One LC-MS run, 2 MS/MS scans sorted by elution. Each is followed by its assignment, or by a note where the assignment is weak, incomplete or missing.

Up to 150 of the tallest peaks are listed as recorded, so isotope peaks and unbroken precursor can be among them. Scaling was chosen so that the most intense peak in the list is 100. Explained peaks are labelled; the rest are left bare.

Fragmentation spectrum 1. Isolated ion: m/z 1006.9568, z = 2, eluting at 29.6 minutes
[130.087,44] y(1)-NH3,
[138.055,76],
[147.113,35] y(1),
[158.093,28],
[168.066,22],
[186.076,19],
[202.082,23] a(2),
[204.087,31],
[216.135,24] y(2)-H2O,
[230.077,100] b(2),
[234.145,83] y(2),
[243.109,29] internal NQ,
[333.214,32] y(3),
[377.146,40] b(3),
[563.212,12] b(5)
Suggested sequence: (+57.02)-GDFADAGNRDNTFNQVSK [0.40]; else something else [0.60]

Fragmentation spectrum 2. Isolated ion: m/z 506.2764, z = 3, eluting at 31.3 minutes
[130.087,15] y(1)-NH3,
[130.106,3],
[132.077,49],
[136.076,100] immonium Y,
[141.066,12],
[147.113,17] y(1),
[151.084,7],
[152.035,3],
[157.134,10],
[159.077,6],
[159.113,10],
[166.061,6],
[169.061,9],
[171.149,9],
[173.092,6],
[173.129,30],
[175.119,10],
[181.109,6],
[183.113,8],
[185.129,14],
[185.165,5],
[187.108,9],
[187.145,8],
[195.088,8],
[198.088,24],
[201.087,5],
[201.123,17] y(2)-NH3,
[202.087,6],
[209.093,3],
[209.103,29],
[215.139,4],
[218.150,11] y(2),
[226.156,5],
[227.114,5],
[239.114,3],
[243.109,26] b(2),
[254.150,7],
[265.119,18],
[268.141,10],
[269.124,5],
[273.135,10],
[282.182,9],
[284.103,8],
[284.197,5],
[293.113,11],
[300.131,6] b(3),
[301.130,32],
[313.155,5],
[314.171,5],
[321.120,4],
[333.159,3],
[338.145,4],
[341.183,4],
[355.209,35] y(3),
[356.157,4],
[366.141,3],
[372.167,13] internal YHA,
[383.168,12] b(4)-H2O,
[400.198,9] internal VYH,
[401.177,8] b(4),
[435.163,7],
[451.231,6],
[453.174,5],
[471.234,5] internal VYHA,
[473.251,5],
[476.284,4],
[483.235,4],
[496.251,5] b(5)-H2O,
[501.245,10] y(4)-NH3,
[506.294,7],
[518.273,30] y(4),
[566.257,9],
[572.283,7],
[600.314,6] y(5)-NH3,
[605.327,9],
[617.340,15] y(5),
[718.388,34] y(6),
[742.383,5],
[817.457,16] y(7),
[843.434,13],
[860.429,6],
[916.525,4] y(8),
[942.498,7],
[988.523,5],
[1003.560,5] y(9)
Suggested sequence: (+57.02)-GQGTLSVVTVYHAK [0.75]; else something else [0.25]

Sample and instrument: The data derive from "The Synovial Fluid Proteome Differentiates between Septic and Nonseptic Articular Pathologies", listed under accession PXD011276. This sample is of Equus caballus origin. Synovial fluid treated with hyaluronidase, low-abundance proteins enriched with ProteoMiner beads, on-bead trypsin digestion with RapiGest; nano-LC C18 2 h gradient, Q Exactive HF positive DDA top12 HCD; Progenesis QI label-free quantification. Recorded for this sample: material: synovial fluid; health: osteoarthritis; extract: ProteoMiner low-abundance protein enrichment, on-bead tryptic digest. The peptides result from digestion with trypsin.